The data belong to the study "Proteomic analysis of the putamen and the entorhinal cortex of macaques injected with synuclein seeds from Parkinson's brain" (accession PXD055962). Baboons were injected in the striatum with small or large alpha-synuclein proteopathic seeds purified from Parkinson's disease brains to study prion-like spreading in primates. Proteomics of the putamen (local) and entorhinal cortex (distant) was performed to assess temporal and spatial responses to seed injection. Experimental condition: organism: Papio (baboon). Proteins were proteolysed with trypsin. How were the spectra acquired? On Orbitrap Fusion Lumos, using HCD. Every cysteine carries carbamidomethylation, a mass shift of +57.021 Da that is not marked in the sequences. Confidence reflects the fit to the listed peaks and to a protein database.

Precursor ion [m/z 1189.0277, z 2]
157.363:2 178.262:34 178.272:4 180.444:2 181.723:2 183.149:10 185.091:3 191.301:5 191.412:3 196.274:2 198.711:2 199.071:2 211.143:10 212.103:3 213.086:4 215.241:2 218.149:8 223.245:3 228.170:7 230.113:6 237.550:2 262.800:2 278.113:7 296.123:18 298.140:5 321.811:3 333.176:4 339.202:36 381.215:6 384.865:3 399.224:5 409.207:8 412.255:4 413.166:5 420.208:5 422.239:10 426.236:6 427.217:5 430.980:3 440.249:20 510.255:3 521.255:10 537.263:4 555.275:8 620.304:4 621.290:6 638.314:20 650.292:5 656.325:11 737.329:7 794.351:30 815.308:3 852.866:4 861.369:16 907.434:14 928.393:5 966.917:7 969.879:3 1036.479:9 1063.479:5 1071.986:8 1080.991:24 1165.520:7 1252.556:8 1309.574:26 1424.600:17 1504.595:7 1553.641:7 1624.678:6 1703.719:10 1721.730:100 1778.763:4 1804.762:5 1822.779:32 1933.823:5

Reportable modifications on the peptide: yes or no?
Nope.

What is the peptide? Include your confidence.
ESPLQTPAEDGSEELGSETSDAK
Chance of being right: 99%
Other possibilities: none close

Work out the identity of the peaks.
218.149 y2, 333.176 y3, 420.208 y4, 521.255 y5, 650.292 y6, 737.329 y7, 794.351 y8, 907.434 y9, 1036.479 y10, 1165.520 y11, 1252.556 y12, 1309.574 y13, 1424.600 y14, 1553.641 y15, 1624.678 y16, 1721.730 y17, 861.369 y17²⁺, 1822.779 y18, 1080.991 y21²⁺, 427.217 b4, 555.275 b5, 656.325 b6, 1703.719 y17-H2O, 1804.762 y18-H2O, 1933.823 y19-NH3, 966.917 y19-H2O²⁺, 1071.986 y21-H2O²⁺, 199.071 b2-H2O, 296.123 b3-H2O, 409.207 b4-H2O, 537.263 b5-H2O, 638.314 b6-H2O, 399.224 a4, 183.149 PL-CO internal, 185.091 SP internal, 211.143 PL internal, 212.103 QT-H2O internal, 230.113 QT internal, 298.140 PAE internal, 339.202 PLQ internal, 413.166 PAED internal, 426.236 SPLQ internal, 440.249 PLQT internal

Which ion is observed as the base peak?
m/z 1721.730 = y17; the last 17 residues (PAEDGSEELGSETSDAK), charge 1+.

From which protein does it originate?
Microtubule-associated protein (MAPT, A0A096P681, Papio anubis), residues 45 to 67.

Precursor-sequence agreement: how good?
The calculated m/z comes out at 1189.0299, for an error of -1.8 ppm.